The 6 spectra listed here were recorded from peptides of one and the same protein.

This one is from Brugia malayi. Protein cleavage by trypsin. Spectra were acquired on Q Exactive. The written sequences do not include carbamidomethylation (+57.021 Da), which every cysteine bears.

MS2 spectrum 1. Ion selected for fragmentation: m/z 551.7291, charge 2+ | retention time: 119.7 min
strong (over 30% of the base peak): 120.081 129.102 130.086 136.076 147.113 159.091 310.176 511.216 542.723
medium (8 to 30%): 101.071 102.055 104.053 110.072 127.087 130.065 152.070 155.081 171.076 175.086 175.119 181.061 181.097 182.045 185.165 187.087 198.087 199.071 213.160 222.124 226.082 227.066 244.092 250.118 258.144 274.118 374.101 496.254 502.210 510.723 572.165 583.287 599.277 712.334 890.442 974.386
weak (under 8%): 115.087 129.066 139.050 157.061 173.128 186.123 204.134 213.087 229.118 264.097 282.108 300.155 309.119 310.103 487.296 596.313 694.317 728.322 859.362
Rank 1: QDM(ox)ESWYK, probability 0.99
What each peak is:
- a1+, 101.071
- immonium E, 102.055
- immonium M, 104.053
- y1-H2O+, 129.102
- y1-NH3+, 130.086
- immonium Y, 136.076
- y1+, 147.113
- immonium W, 159.091
- b2-H2O+, 226.082
- b2-NH3+, 227.066
- b2+, 244.092
- internal-SW, 274.118
- y2+, 310.176
- b3-NH3+, 374.101
- y3+, 496.254
- prec-H2O++, 542.723
- y4+, 583.287
- y5-H2O+, 694.317
- y5+, 712.334
- y6+, 859.362
- y7+, 974.386

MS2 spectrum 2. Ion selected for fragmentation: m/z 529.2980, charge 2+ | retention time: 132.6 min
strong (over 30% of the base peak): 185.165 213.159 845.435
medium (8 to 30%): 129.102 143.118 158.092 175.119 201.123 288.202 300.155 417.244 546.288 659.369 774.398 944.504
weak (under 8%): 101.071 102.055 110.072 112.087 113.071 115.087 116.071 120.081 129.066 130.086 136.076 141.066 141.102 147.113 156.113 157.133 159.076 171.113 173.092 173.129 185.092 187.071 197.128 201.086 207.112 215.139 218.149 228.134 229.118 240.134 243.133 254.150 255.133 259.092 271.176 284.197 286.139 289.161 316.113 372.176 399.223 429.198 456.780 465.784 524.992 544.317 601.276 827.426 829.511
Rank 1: LVADLEELR, probability 0.99
What each peak is:
- immonium E, 102.055
- immonium R-NH3, 112.087
- internal-VA-CO, 143.118
- y1-NH3+, 158.092
- internal-AD-CO, 159.076
- internal-VA, 171.113
- y1+, 175.119
- a2+, 185.165
- internal-AD, 187.071
- internal-DL-CO, 201.123
- b2+, 213.159
- internal-LE-CO, 215.139
- internal-DL, 229.118
- internal-LE, 243.133
- internal-EE, 259.092
- y2-NH3+, 271.176
- b3+, 284.197
- internal-VAD, 286.139
- y2+, 288.202
- internal-ADL, 300.155
- internal-LEE, 372.176
- b4+, 399.223
- y3+, 417.244
- internal-ADLE, 429.198
- y4+, 546.288
- y5+, 659.369
- y6+, 774.398
- y7-H2O+, 827.426
- y7+, 845.435
- y8+, 944.504

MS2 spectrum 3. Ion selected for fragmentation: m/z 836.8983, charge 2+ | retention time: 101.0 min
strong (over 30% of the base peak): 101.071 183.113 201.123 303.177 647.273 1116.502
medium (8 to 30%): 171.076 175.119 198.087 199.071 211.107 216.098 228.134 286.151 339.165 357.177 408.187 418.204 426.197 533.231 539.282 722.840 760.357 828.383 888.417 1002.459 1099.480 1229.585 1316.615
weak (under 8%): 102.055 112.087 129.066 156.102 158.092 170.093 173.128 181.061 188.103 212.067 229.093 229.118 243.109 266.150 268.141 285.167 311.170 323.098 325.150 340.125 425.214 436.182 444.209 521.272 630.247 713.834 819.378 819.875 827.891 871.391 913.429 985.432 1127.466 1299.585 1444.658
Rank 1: EVQSLNNQLNDDQR, probability 0.99
What each peak is:
- immonium Q, 101.071
- a1+, 102.055
- immonium R-NH3, 112.087
- y1-NH3+, 158.092
- y1+, 175.119
- internal-QS-CO, 188.103
- internal-QS-H2O, 198.087
- a2+, 201.123
- b2-H2O+, 211.107
- internal-QS, 216.098
- internal-VQ, 228.134
- internal-NN, 229.093
- b2+, 229.118
- internal-NQ, 243.109
- y2-H2O+, 285.167
- y2-NH3+, 286.151
- y2+, 303.177
- b3-H2O+, 339.165
- b3+, 357.177
- y3+, 418.204
- b4-H2O+, 426.197
- b4+, 444.209
- y4+, 533.231
- b5-H2O+, 539.282
- y5-NH3+, 630.247
- y5+, 647.273
- y12-H2O++, 713.834
- y12++, 722.840
- y6+, 760.357
- prec-H2O++, 827.891
- prec-NH3++, 828.383
- y7-NH3+, 871.391
- y7+, 888.417
- b8+, 913.429
- y8-NH3+, 985.432
- y8+, 1002.459
- y9-NH3+, 1099.480
- y9+, 1116.502
- y10+, 1229.585
- y11-NH3+, 1299.585
- y11+, 1316.615

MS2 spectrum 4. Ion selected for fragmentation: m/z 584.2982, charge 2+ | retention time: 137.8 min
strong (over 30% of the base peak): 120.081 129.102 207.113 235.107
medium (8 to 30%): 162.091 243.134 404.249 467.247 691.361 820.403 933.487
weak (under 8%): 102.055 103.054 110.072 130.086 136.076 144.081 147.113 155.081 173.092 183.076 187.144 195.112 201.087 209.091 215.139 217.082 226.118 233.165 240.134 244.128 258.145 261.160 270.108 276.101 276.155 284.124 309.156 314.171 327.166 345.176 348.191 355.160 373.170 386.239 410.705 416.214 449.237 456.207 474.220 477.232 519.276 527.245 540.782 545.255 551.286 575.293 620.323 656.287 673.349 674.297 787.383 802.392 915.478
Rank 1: SFLEATDKEK, probability 0.99
What each peak is:
- immonium E, 102.055
- immonium F, 120.081
- y1-H2O+, 129.102
- y1-NH3+, 130.086
- y1+, 147.113
- internal-AT-H2O, 155.081
- internal-AT, 173.092
- internal-EA-H2O, 183.076
- internal-EA, 201.087
- a2+, 207.113
- internal-LE-CO, 215.139
- internal-TD, 217.082
- internal-FL-CO, 233.165
- b2+, 235.107
- internal-LE, 243.134
- internal-DK, 244.128
- y2-H2O+, 258.145
- internal-FL, 261.160
- y2+, 276.155
- internal-LEA, 314.171
- internal-TDK-H2O, 327.166
- internal-TDK, 345.176
- b3+, 348.191
- internal-DKE-H2O, 355.160
- internal-DKE, 373.170
- y3-H2O+, 386.239
- y3+, 404.249
- y7++, 410.705
- internal-ATDK, 416.214
- a4+, 449.237
- y8++, 467.247
- internal-TDKE, 474.220
- b4+, 477.232
- y4+, 519.276
- y9++, 540.782
- prec-H2O++, 575.293
- y5+, 620.323
- y6-H2O+, 673.349
- y6+, 691.361
- y7-H2O+, 802.392
- y7+, 820.403
- y8-H2O+, 915.478
- y8+, 933.487

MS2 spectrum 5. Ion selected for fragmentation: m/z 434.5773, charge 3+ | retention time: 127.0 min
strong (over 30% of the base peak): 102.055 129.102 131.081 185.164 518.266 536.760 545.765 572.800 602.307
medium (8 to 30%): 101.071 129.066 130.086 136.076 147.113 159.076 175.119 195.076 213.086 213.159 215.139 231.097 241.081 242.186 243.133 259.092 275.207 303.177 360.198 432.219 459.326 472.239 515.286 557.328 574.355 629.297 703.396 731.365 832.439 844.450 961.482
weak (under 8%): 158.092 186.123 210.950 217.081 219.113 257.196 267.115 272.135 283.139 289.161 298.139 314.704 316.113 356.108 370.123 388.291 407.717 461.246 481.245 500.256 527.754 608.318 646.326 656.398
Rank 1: LKVSEVQGTANR, probability 0.99
What each peak is:
- immonium Q, 101.071
- immonium E, 102.055
- y1-NH3+, 158.092
- y1+, 175.119
- b2+, 242.186
- y2-NH3+, 272.135
- y2+, 289.161
- y3+, 360.198
- y4+, 461.246
- y5-H2O+, 500.256
- y5+, 518.266
- b5+, 557.328
- y6-NH3+, 629.297
- y6+, 646.326
- b6+, 656.398
Probably co-isolated: VLEEEEDAIKK (3+, m/z 434.90): y1+ 147.113, b2+ 213.159, y2+ 275.207, y3+ 388.291, y4+ 459.326, y5+ 574.355, y6+ 703.396, y7+ 832.439, y8+ 961.482

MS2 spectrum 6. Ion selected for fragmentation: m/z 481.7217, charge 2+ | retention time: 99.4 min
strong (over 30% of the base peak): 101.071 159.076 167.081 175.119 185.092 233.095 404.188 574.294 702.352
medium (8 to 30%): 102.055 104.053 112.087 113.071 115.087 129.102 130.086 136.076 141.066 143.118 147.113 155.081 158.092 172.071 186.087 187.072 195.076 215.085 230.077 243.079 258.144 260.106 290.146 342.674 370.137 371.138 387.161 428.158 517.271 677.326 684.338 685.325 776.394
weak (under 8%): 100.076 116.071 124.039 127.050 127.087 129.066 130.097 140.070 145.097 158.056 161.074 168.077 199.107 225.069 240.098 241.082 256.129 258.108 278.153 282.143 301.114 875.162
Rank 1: EMQGLNDR, probability 0.99
What each peak is:
- immonium Q, 101.071
- a1+, 102.055
- immonium M, 104.053
- immonium R-NH3, 112.087
- y1-NH3+, 158.092
- y1+, 175.119
- a2+, 233.095
- b2-H2O+, 243.079
- y2+, 290.146
- y6-H2O++, 342.674
- b3-H2O+, 371.138
- y3-NH3+, 387.161
- y3+, 404.188
- b4-H2O+, 428.158
- y4+, 517.271
- y5+, 574.294
- y6-H2O+, 684.338
- y6-NH3+, 685.325
- y6+, 702.352

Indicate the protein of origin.
BMA-IFB-1, isoform b (bma-ifb-1, A0A0J9XVJ6).

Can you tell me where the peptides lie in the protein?
SFLEATDKEK (75-84), EMQGLNDR (86-93), LVADLEELR (111-119), QDMESWYK (309-316), LKVSEVQGTANR (317-328), EVQSLNNQLNDDQR (367-380).

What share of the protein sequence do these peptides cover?
covered=61; length=591 residues; coverage=10%